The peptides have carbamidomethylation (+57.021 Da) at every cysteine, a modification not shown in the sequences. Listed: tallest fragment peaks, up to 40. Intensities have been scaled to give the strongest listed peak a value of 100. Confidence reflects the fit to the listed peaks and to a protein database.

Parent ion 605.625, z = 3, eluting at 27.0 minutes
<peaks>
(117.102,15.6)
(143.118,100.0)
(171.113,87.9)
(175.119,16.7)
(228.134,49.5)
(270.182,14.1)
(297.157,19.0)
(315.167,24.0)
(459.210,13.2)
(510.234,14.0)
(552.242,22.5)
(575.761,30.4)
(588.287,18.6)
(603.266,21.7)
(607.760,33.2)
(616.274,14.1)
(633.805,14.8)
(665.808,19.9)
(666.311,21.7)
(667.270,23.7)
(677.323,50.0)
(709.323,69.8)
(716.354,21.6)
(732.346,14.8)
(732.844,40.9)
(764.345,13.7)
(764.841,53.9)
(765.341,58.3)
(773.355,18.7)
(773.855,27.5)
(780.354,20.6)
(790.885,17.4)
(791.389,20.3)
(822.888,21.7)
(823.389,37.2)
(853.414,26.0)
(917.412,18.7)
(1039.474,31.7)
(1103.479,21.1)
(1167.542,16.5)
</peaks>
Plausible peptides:
1. AVVQSVQGEHLCNAM(ox)R [high]
Mods: oxidation on M15 | Molecular formula: C73H123N25O25S2 | Monoisotopic mass: 1813.8563 Da | Backbone bonds with an ion: 10 of 15 | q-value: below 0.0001 | From protein: Transport protein Sec24, putative (TGME49_277000, A0A125YZT1) | Location: 937-952 | Residues the ladder does not order: A1-V2, G8-E9, C12-M15
Labelled peaks:
  143.118 a2
  171.113 b2
  709.323 y12++
  765.341 y13-NH3++ isotope
  764.841 y13-NH3++
  677.323 y12-CH4SO++
  228.134 internal-VQ
  823.389 y14++ isotope
  607.760 y10-NH3++
  1039.474 y9-CH4SO
  773.855 y13++ isotope
  853.414 y7-CH4SO
  315.167 internal-VQS
  667.270 y5
  552.242 y9++
  603.266 y5-CH4SO
  666.311 y11++ isotope
  822.888 y14++
  716.354 y6-CH4SO
  1103.479 y9
  780.354 y6
  791.389 y14-CH4SO++ isotope
  665.808 y11++
  297.157 internal-VQS-H2O
  773.355 y13++
  917.412 y7
  790.885 y14-CH4SO++
  175.119 y1
  1167.542 y10-CH4SO
  633.805 y11-CH4SO++
  270.182 b3
  616.274 y10++
  764.345 y13-H2O++
  459.210 y7++

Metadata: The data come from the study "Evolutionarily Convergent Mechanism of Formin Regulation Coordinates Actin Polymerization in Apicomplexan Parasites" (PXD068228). Species: Toxoplasma gondii ME49. Proteolysis: trypsin. MS used: Orbitrap Eclipse.